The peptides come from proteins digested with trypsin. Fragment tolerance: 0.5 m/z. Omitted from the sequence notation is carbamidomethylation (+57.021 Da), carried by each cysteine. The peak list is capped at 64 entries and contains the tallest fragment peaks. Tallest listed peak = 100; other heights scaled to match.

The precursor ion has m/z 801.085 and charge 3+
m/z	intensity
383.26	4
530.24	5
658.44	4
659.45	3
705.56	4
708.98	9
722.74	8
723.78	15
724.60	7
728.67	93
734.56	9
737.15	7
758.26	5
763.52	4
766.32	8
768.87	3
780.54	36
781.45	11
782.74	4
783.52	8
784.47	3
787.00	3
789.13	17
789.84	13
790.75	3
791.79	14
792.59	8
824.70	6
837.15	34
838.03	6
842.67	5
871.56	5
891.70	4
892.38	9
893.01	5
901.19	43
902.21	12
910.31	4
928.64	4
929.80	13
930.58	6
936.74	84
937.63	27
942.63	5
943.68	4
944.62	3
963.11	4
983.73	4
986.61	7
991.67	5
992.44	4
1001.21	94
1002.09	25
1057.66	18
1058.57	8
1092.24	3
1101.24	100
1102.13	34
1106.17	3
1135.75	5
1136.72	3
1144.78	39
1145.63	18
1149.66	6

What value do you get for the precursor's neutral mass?
Result 2400.233 Da; calc: (m/z − 1.00728) × 3.

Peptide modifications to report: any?
No, nothing to report.

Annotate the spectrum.
383.26 -> b4-H2O, 530.24 -> b5, 723.78 -> y13 2+, 734.56 -> y20 3+, 780.54 -> y14 2+, 791.79 -> b15 2+, 837.15 -> y15 2+, 901.19 -> y16 2+, 936.74 -> y17 2+, 1001.21 -> y18 2+, 1057.66 -> y19 2+, 1101.24 -> y20 2+, 1144.78 -> y21 2+

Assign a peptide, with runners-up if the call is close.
{"ISSLEAQLLDAQELANEETKAK": "firm, 99%"}

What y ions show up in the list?
y13, y14, y15, y16, y17, y18, y19, y20 and y21.

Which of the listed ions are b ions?
b5 and b15.